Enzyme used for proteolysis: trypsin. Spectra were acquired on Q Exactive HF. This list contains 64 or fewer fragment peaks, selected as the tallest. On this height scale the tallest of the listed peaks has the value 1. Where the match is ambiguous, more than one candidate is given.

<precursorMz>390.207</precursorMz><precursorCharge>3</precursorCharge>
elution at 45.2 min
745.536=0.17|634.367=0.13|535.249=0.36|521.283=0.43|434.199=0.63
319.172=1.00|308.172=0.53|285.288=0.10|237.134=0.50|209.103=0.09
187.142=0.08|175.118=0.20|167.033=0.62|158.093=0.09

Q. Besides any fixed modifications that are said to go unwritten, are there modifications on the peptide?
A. No.

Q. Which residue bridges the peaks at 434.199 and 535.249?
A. The gap equals 101.050 and corresponds to threonine (T), which has a residue mass of 101.048.

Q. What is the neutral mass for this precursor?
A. The calculation (m/z − 1.00728) × 3 returns 1167.599 Da.

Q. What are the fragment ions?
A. 175.118 y_1 | 319.172 y_3 | 434.199 y_4 | 535.249 y_5 | 237.134 b_2 | 308.172 b_3 | 521.283 b_5 | 634.367 b_6 | 158.093 y_1-NH3 | 209.103 int(HA)

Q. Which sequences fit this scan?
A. VHAVNITDGSR
Est. probability: 99%

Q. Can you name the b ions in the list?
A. b2, b3, b5 and b6.

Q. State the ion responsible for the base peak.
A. Ion: y_3. m/z: 319.172. Corresponds to the last 3 residues (GSR), charge 1+.

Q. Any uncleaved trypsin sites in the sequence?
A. Count: 0.